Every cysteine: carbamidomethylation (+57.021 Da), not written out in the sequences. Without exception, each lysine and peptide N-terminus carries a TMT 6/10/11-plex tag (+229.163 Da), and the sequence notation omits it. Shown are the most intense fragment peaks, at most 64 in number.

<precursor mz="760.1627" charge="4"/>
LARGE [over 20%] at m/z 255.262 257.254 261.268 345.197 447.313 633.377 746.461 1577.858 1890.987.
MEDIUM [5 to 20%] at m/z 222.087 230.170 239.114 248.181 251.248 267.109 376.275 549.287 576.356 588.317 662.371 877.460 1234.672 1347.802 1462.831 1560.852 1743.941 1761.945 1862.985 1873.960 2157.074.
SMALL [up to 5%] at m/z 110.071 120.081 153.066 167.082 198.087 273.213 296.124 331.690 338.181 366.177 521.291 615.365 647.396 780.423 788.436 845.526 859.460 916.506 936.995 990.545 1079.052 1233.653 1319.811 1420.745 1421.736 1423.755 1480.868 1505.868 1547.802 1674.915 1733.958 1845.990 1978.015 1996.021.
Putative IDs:
- N[+0.9840]GFIQSLKDDPSQ[+0.9840]STNVLGEAK - more likely than not, 70%
- N[+0.9840]GFIQSLKDDPSQSTN[+0.9840]VLGEAK - less likely, 25%
Taxon: Staphylococcus aureus | Precursor neutral mass: 3036.622 Da
Fragment assignments (first sequence):
imm F 120.081
intact tag 230.170
b1 345.197
y1 376.275
y2 447.313
a3 521.291
b3 549.287
y3 576.356
int KDD 588.317
y4-H2O 615.365
y4 633.377
b4 662.371
y5 746.461
b10-H2O²⁺ 780.423
y6 845.526
b6-H2O 859.460
b6 877.460
b13-H2O²⁺ 936.995
b7 990.545
a8 1319.811
b8 1347.802
b9 1462.831
b10 1577.858
b11 1674.915
a12 1733.958
b12-H2O 1743.941
b12 1761.945
a13 1862.985
b13-NH3 1873.960
b13 1890.987
b14 1978.015

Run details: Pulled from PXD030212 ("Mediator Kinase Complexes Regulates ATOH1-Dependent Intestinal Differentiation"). The origin of the sample is Mus musculus. The study asks how the Mediator kinases CDK8 and CDK19 control intestinal secretory cell differentiation. Mouse small intestinal organoids lacking both kinases were compared with wild-type organoids by phospho-proteomics, and Mediator and SWI/SNF interactors were identified by immunoprecipitation (MED1, MED12, ARID1A, IgG controls). The one deposited run is a TMT-multiplexed mix of conditions. Conditions of this sample: material: small intestinal organoids. For digestion, trypsin was used. MS used: Orbitrap Exploris 480.